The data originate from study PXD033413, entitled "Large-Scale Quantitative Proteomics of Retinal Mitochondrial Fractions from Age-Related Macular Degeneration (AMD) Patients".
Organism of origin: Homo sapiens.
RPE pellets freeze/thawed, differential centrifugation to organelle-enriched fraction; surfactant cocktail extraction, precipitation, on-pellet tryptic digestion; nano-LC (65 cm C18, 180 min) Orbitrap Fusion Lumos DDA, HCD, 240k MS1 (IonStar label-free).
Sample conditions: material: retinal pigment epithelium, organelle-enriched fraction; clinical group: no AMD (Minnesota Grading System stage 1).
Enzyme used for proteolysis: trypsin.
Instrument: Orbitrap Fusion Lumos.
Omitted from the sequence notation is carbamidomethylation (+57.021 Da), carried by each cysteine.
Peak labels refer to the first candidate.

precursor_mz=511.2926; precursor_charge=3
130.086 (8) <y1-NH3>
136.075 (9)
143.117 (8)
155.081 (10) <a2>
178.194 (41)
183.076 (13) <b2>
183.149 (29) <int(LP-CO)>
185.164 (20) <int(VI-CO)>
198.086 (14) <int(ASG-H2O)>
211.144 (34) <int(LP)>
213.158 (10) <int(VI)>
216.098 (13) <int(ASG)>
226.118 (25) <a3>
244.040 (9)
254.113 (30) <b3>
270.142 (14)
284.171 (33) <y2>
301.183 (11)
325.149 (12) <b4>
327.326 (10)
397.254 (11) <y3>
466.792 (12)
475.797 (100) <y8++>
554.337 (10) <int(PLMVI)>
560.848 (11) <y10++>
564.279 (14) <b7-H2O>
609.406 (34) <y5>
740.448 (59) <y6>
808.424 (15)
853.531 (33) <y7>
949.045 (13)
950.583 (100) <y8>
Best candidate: (pyro)-EAAASGLPLMVIIHK
ID confidence: 70%
Not ruled out: none close
Observed mass: 1530.856 Da